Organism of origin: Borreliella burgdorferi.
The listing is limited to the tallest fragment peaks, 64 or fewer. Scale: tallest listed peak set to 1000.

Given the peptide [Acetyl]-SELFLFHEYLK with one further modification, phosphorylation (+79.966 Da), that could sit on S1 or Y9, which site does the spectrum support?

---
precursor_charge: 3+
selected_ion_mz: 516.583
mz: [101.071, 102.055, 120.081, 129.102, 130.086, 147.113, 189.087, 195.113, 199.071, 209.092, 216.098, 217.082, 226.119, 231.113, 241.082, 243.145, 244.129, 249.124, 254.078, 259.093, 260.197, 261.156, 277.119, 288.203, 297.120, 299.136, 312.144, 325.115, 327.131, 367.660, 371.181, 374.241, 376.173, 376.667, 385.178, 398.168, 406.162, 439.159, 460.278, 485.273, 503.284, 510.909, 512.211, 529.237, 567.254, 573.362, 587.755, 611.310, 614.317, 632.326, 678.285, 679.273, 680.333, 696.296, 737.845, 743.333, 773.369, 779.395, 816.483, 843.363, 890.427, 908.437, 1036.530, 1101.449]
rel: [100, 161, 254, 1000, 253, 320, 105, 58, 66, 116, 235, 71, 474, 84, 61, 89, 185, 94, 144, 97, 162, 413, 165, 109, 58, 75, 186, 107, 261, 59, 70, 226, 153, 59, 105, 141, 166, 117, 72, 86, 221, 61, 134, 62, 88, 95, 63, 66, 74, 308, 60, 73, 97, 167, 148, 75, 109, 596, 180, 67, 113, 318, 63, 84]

b2 at 259.093, b5 at 632.326 and b6 at 779.395 can be explained by Y9 but not by S1. The location is Y9: [Acetyl]-SELFLFHEY[Phospho]LK.

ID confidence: 90%
What each peak is: y1-H2O at 129.102 | b6 at 779.395 | y1 at 147.113 | b5 at 632.326 | imm(F) at 120.081 | y1-NH3 at 130.086 | internal LFL at 374.241 | internal ELFL at 503.284 | y2 at 260.197 | a1 at 102.055 | b2 at 259.093 | b5-H2O at 614.317 | precursor-NH3 3+ at 510.909 | b2-H2O at 241.082